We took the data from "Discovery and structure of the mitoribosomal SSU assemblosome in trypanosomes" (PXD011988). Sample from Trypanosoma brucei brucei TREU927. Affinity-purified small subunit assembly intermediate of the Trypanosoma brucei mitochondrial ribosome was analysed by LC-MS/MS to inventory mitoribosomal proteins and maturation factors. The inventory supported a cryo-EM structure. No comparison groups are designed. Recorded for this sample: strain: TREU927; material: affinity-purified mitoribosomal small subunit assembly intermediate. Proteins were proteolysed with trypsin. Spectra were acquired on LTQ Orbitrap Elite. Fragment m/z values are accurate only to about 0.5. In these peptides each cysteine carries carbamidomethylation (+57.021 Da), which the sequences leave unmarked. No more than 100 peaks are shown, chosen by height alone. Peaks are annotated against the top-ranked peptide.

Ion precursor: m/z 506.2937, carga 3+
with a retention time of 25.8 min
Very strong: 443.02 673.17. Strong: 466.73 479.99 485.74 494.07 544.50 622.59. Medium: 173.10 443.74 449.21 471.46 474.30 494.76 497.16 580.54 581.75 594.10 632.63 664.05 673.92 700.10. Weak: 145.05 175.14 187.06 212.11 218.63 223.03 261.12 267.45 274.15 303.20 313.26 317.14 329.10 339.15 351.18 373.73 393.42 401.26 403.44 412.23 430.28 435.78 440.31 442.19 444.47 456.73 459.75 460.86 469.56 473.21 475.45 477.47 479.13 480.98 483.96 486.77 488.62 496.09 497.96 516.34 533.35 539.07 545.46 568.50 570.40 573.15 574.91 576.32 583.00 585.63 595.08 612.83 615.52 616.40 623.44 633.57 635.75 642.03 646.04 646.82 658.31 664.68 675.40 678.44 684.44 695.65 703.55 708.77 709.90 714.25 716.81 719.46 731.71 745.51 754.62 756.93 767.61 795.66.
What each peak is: 533.35 is y4, 745.51 is y6 +LV, 494.07 is y8^2 +LQ, 544.50 is y9^2 +T, 594.10 is y10^2 +V, 622.59 is y11^2 +G, 673.17 is y12^2 +T, 173.10 is b2 +TA, 274.15 is b3 +T, 430.28 is b5 +GV, 443.02 is b9^2, 466.73 is y13-H2O^3
Matches:
1) TATGVTLQLVETKR: very strong
Calculated monoisotopic mass: 1515.8621 Da
Error: -1.8 ppm
Backbone bonds with an ion: 8 of 13
Source protein: RESC1/2 CYTH-like domain-containing protein (28H13.250, Q586X1)
Species: Trypanosoma brucei
Neutral mass: 1515.859 Da
Order taken from the database: T1-A2, L7-Q8, E11-R14